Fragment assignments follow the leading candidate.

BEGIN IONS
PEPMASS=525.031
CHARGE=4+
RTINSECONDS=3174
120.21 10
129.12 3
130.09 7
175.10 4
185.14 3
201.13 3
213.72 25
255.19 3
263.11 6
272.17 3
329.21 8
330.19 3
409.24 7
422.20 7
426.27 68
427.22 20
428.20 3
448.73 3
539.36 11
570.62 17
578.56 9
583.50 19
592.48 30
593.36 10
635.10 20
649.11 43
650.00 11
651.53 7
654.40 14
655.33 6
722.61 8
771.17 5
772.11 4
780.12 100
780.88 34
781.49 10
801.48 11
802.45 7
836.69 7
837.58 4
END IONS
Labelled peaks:
  120.21 immonium F
  129.12 a1
  175.10 y1
  213.72 y4²⁺
  255.19 y2-NH3
  272.17 y2
  329.21 y3
  409.24 y4-NH3
  426.27 y4
  427.22 y4 iso1
  448.73 b9²⁺
  539.36 y5
  583.50 b11-H2O²⁺
  592.48 b11²⁺ or y10-H2O²⁺
  649.11 b12²⁺
  654.40 y6
  655.33 y6 iso1
  722.61 b13²⁺
  780.12 b14²⁺
  781.49 a8
  801.48 y7
  802.45 y7 iso1
  836.69 b15²⁺
Likeliest peptide: RPGSSRPASWTLFDLPGPR
Confidence in the match: very strong, 99%
Molecular formula: C94H145N29O26; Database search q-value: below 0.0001; Protein match: Pleckstrin homology domain-containing family G member 3 (Plekhg3, Q4VAC9); Residues: 896-914; Species: Mus musculus; Precursor neutral mass: 2096.095 Da; Order not shown by the fragments: R1-S9, W10-L12

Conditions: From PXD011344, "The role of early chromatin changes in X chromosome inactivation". Origin (species): Mus musculus. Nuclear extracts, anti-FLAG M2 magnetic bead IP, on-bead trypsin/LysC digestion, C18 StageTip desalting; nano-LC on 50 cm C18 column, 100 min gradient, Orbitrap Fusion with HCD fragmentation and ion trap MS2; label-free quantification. Experimental condition: strain: TX1072 female embryonic stem cell line or derived clone; material: embryonic stem cell nuclear extract; extract: anti-FLAG immunoprecipitation, on-bead digest. Enzyme: trypsin. The fragmentation method was HCD, and the measurements were made on Orbitrap Fusion. Fragment masses are of low resolution, good to about 0.5 m/z.